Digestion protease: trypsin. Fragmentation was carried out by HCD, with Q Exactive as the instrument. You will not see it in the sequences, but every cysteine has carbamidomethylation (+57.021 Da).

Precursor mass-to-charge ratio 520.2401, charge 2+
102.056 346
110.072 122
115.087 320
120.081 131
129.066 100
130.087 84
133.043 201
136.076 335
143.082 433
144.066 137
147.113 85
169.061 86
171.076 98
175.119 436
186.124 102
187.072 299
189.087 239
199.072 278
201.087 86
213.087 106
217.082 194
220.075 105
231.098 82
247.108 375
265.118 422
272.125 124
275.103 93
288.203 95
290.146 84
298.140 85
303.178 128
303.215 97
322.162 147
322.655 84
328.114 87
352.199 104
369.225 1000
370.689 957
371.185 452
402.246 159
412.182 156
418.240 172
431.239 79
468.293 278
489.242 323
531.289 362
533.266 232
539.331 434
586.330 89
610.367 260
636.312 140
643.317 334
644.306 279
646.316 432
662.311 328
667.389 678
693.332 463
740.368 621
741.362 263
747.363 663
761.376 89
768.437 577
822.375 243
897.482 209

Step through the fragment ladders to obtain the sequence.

The neutral mass is 1038.466 Da for the 2+ precursor at m/z 520.2401.

y ions read from the C-terminal end; the starting point is water plus a proton (19.018):
y1 175.119: +156.101 = R
y2 288.203: +113.084 = L/I
y3 402.246: +114.043 = N
y4 531.289: +129.043 = E
y5 646.316: +115.027 = D
y6 747.363: +101.047 = T
Last y -> MH+ (whole peptide): 292.11 = a gap (could be E + Y, in either order)

That gives <gap 292.11>TDENLR; these steps do not settle the rest. Read L as L or I.

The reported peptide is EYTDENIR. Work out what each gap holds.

292.11 = EY (calculated 292.106)
Peptide mass: 1038.462 Da (calculated).

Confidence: 99%
Matched peaks: {"a1": 102.056, "immonium Y": 136.076, "y1": 175.119, "a2": 265.118, "b2-18": 275.103, "y2": 288.203, "y3": 402.246, "y4": 531.289, "y5": 646.316, "y6": 747.363}